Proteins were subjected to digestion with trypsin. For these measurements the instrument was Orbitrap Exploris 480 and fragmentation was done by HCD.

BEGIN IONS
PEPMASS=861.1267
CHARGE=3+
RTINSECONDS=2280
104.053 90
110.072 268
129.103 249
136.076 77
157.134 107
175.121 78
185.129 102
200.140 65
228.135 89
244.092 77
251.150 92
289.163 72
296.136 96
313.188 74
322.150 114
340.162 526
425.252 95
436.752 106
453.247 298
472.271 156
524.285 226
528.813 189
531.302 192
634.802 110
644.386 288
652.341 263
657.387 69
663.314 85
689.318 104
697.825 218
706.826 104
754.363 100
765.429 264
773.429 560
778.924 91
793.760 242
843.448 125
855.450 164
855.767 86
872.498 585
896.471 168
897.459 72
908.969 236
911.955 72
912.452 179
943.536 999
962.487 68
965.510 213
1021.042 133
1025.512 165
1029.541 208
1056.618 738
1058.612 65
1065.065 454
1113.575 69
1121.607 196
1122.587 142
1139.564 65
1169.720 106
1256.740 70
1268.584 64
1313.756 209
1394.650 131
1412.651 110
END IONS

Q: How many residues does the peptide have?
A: A total of 23 residues.

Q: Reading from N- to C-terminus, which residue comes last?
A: R, arginine.

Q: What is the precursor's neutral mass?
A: It is 2580.358 Da, since (m/z − 1.00728) × 3 gives that value.

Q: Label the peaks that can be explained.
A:
- 175.121: y1 +R
- 289.163: y2 +N
- 531.302: y4 +NK
- 644.386: y5 +I
- 773.429: y6 +E
- 872.498: y7 +V
- 436.752: y7++
- 943.536: y8 +A
- 472.271: y8++
- 1056.618: y9 +L
- 528.813: y9++
- 1256.740: y11 +SI
- 1313.756: y12 +G
- 657.387: y12++
- 778.924: y14++ +NE
- 843.448: y15++ +E
- 908.969: y16++ +M
- 965.510: y17++ +L
- 1029.541: y18++ +Q
- 1065.065: y19++ +A
- 1121.607: y20++ +L
- 793.760: y21+++ +H
- 340.162: b3 +TTH
- 453.247: b4 +L
- 524.285: b5 +A
- 652.341: b6 +Q
- 765.429: b7 +L
- 896.471: b8 +M
- 1025.512: b9 +E
- 1139.564: b10 +N
- 634.802: b11++ +E
- 663.314: b12++ +G
- 1412.651: b13 +S
- 706.826: b13++
- 322.150: b3-H2O
- 1394.650: b13-H2O
- 697.825: b13-H2O++
- 754.363: b14-H2O++
- 425.252: a4
- 855.450: precursor-NH3+++
- 157.134: int LA-CO
- 185.129: int LA
- 200.140: int IN-CO
- 228.135: int IN
- 244.092: int EN
- 251.150: int HL
- 313.188: int LAQ
- 104.053: imm(M)
- 110.072: imm(H)

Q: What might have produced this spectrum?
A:
#1 TTHLAQLMENEGSILAVEINKNR (near certain)